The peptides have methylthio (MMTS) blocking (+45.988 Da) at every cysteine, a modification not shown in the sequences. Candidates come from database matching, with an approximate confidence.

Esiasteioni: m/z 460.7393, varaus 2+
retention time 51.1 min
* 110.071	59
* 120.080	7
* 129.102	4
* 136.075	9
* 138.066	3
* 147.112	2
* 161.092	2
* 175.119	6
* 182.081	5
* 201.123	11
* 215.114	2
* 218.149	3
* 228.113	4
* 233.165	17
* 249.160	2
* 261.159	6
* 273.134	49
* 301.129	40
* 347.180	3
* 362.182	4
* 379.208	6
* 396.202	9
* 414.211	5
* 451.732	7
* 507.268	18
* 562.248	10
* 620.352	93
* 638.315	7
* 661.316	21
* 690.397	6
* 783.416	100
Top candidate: HYLQFGR
Estimated confidence: high, 99%
PTMs: none; Precursor mass error: -2.6 ppm; Cleavages seen: 5 of 6; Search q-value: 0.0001; Precursor neutral mass: 919.464 Da
Fragment assignments: y1 +R 175.119 | y3 +FG 379.208 | y4 +Q 507.268 | y5 +L 620.352 | y6 +Y 783.416 | b2 +HY 301.129 | b3 +L 414.211 | y2-NH3 215.114 | y3-NH3 362.182 | b3-H2O 396.202 | a2 273.134 | parent-H2O++ 451.732 | imm. H 110.071 | imm. F 120.080 | imm. Y 136.075

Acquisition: Digest: trypsin. Run on LTQ Orbitrap Elite.